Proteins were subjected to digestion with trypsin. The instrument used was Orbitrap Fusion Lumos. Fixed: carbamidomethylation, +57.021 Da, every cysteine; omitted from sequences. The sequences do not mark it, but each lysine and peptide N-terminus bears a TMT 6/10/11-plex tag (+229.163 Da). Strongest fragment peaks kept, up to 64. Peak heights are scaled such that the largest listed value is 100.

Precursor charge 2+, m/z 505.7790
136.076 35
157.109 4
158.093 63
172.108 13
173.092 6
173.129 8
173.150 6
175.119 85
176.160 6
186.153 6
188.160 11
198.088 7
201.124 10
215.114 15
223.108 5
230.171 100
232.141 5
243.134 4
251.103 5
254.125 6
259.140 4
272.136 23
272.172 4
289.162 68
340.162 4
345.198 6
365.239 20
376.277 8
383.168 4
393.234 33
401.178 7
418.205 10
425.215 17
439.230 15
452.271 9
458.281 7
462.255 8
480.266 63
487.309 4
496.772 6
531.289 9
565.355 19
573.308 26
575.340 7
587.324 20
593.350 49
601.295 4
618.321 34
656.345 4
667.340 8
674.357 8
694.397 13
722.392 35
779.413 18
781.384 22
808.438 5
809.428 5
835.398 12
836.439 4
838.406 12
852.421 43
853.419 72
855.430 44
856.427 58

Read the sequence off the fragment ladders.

Precursor record: m/z 505.7790 | charge 2+ | neutral mass 1009.543 Da.

y ladder from the C-terminus, baseline water + proton = 19.018:
y1 175.119: +156.101 = R
y2 232.141: +57.022 = G
y3 289.162: +57.021 = G
y4 418.205: +129.043 = E
y5 531.289: +113.084 = L/I
y6 618.321: +87.032 = S
Whole peptide (MH+) minus the last y ion: 392.23 = Y with the terminal +229.16

The b-ion series, read from the N-terminus, with a start of 1.007 (one proton):
b1 393.234: +392.227 = Y with the terminal +229.16
b2 480.266: +87.032 = S
b3 593.350: +113.084 = L/I
b4 722.392: +129.042 = E
b5 779.413: +57.021 = G
b6 836.439: +57.026 = G
What is left from the last b ion to MH+ less water: 156.10 = R

Matched peptide: YSLEGGR. Calculated mass: 1009.540 Da. The ladders do not distinguish L from I.

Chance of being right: 0.99
Assigned peaks:
230.171  intact tag
175.119  y1
289.162  y3
158.093  y1-NH3
480.266  b2
593.350  b3
136.076  imm Y
722.392  b4
618.321  y6
393.234  b1
272.136  y3-NH3
365.239  a1
565.355  a3
779.413  b5
215.114  y2-NH3
694.397  a4
201.124  internal-SL
418.205  y4
531.289  y5
452.271  a2
462.255  b2-H2O
173.129  internal-SL-CO
575.340  b3-H2O
401.178  y4-NH3
496.772  parent-H2O++
808.438  a6
232.141  y2
836.439  b6
157.109  y1-H2O
601.295  y6-NH3
243.134  internal-LE